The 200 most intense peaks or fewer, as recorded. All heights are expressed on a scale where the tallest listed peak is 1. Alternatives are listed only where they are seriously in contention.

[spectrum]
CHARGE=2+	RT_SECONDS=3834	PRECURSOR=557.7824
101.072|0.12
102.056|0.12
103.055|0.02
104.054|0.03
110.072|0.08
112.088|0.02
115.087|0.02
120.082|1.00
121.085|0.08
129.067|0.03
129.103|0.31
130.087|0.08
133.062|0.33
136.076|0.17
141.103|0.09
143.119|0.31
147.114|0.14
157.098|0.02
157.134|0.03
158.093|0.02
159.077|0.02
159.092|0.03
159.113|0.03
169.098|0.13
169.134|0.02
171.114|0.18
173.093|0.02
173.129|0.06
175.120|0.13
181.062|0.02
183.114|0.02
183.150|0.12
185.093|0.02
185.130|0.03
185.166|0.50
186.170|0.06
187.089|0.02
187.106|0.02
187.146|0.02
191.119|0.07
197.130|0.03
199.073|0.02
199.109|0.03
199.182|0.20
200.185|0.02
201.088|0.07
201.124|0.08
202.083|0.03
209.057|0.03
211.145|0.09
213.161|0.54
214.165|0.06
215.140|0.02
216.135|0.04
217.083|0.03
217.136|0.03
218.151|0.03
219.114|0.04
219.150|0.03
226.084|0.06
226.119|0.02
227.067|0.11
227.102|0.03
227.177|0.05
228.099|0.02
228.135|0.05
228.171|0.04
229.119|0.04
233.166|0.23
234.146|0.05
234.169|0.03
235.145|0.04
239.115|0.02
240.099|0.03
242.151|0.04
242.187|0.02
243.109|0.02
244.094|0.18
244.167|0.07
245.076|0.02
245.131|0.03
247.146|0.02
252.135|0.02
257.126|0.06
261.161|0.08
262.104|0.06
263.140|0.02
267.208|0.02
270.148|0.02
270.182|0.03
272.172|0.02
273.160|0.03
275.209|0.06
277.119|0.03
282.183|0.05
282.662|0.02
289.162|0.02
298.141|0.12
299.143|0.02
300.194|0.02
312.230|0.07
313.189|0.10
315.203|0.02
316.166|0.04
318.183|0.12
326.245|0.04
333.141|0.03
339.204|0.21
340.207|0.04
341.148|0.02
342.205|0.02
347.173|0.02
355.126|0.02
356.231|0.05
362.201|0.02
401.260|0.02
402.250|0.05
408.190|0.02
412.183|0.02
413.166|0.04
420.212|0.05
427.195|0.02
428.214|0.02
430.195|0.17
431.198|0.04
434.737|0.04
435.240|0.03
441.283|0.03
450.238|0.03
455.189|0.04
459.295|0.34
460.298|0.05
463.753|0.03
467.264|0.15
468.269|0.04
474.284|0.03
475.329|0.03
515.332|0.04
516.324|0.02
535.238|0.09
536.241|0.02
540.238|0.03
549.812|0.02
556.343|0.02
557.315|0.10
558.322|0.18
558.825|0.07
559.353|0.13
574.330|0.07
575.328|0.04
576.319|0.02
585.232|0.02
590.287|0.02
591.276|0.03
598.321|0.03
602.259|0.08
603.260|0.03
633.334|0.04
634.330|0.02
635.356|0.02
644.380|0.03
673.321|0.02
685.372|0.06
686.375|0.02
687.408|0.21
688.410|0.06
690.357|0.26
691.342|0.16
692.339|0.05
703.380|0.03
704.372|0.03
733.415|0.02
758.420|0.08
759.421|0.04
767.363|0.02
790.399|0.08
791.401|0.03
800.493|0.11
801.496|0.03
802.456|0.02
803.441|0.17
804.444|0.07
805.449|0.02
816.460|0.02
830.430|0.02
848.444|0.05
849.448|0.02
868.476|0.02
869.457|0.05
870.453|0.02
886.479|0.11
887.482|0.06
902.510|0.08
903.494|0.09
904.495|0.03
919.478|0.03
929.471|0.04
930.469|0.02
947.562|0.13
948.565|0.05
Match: FAPLQQPAEN
Assignment confidence: 98%
Theoretical neutral mass: 1113.5455 Da
Precursor mass error: +4.3 ppm
Intensity explained: 18%
Backbone bonds with an ion: 6 of 9
Organism: Candida albicans
Neutral mass: 1113.550 Da
Residues the ladder does not order: F1-A2, L4-Q6
Assignments: 101.072 = immonium Q; 102.056 = immonium E; 120.082 = immonium F; 121.085 = immonium F iso1; 133.062 = y1; 191.119 = a2; 219.114 = b2; 244.094 = y2-H2O; 245.076 = y2-NH3; 262.104 = y2; 316.166 = b3; 333.141 = y3; 412.183 = y4-H2O; 413.166 = y4-NH3; 430.195 = y4; 431.198 = y4 iso1; 540.238 = y5-H2O; 685.372 = b6; 686.375 = b6 iso1
Looks chimeric with: LIQNEILNR, charge 2, m/z 556.83; its peaks: 175.120 = y1; 227.177 = b2; 289.162 = y2; 402.250 = y3; 515.332 = y4; 598.321 = b5; 644.380 = y5; 758.420 = y6; 886.479 = y7

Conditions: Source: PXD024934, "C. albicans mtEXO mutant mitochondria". organism=Candida albicans. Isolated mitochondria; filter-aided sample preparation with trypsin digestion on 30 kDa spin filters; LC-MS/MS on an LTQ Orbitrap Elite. Recorded for this sample: material: isolated mitochondria; extract: FASP trypsin digest. Protease: trypsin. For these measurements the instrument was LTQ Orbitrap Elite and fragmentation was done by HCD.